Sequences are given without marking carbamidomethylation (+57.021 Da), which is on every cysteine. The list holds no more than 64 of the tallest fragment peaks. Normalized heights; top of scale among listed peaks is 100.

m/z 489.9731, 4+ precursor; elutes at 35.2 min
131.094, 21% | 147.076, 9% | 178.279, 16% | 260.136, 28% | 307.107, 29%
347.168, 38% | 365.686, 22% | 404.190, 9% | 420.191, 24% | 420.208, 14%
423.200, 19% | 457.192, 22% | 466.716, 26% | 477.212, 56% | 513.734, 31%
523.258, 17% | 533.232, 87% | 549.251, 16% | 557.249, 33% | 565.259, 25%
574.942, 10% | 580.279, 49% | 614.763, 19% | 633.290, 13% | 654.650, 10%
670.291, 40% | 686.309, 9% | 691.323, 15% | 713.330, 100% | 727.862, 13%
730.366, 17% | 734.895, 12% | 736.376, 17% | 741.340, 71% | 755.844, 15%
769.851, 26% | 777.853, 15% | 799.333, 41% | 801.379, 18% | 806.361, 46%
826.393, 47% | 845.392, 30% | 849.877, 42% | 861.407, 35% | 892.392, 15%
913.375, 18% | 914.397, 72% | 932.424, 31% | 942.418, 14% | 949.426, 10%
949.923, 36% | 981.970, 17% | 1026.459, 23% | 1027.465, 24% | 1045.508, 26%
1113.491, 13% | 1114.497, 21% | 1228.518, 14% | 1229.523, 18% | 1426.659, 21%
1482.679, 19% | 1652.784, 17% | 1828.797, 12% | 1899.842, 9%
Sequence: ECLGRPDSLNEHEGSEK
Confidence: secure
Elemental formula: C78H125N25O32S | Theoretical neutral mass: 1955.8643 Da | Precursor mass error: -0.5 ppm | Backbone bonds with an ion: 15 of 16 | Protein: RB1-inducible coiled-coil protein 1 (Rb1cc1, Q9ESK9) | Residues: 215-231 | Taxon: Mus musculus | Order taken from the database: R5-P6
Ions assigned:
420.21,y4
549.25,y5
686.31,y6
131.09,z1
260.14,z2
347.17,z3
404.19,z4
533.23,z5
670.29,z6
799.33,z7
913.38,z8
457.19,z8++
1026.46,z9
513.73,z9++
1113.49,z10
557.25,z10++
1228.52,z11
614.76,z11++
741.34,z13++
769.85,z14++
826.39,z15++
147.08,c1
307.11,c2
420.19,c3
477.21,c4
730.37,c6
365.69,c6++
845.39,c7
423.20,c7++
932.42,c8
466.72,c8++
1045.51,c9
523.26,c9++
580.28,c10++
713.33,c12++
777.85,c13++
806.36,c14++
849.88,c15++
914.40,c16++
1027.47,z9+H
1114.50,z10+H
1229.52,z11+H
1482.68,z13+H
1652.78,z15+H

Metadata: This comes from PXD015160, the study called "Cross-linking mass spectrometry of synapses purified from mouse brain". This one is from Mus musculus. Recorded for this sample: material: hippocampal synaptosomes; treatment: DSSO cross-linking. Digest: trypsin. The spectra come from LTQ Orbitrap, and fragmentation was by ETD.